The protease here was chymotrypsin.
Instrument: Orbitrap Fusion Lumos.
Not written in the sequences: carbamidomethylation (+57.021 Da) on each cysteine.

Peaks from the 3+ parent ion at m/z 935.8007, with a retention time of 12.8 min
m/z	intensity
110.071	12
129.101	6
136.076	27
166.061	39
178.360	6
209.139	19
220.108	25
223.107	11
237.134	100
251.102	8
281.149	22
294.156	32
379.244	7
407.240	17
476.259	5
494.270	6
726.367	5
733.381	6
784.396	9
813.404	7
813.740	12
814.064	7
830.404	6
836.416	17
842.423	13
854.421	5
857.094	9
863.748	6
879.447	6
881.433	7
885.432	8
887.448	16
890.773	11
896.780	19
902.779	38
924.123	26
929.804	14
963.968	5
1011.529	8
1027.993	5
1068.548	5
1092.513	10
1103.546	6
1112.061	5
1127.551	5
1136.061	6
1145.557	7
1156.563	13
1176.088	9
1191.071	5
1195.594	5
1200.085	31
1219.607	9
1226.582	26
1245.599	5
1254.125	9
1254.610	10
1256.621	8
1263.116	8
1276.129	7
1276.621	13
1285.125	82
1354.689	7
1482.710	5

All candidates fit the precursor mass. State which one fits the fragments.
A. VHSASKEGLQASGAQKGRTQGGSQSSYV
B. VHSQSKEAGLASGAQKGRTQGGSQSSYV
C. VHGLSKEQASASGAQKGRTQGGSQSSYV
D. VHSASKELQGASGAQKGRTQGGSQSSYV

VHGLSKEQASASGAQKGRTQGGSQSSYV, candidate C.

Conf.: 99%
Peak assignments: 281.149 = y2, 1226.582 = y12, 1354.689 = y13, 1482.710 = y14, 963.968 = y20²⁺, 1027.993 = y21²⁺, 1092.513 = y22²⁺, 1156.563 = y23²⁺, 1200.085 = y24²⁺, 1256.621 = y25²⁺, 1285.125 = y26²⁺, 857.094 = y26³⁺, 902.779 = y27³⁺, 237.134 = b2, 294.156 = b3, 407.240 = b4, 494.270 = b5, 1195.594 = b12, 726.367 = b15²⁺, 1011.529 = b20²⁺, 1068.548 = b22²⁺, 1112.061 = b23²⁺, 1176.088 = b24²⁺, 1219.607 = b25²⁺, 1263.116 = b26²⁺, 1191.071 = y24-H2O²⁺, 1276.129 = y26-H2O²⁺, 1276.621 = y26-NH3²⁺, 476.259 = b5-H2O, 1103.546 = b23-NH3²⁺, 1254.125 = b26-H2O²⁺, 1254.610 = b26-NH3²⁺, 209.139 = a2, 379.244 = a4, 929.804 = precursor-H2O³⁺, 223.107 = SY-CO internal, 251.102 = SY internal, 110.071 = imm(H), 136.076 = imm(Y)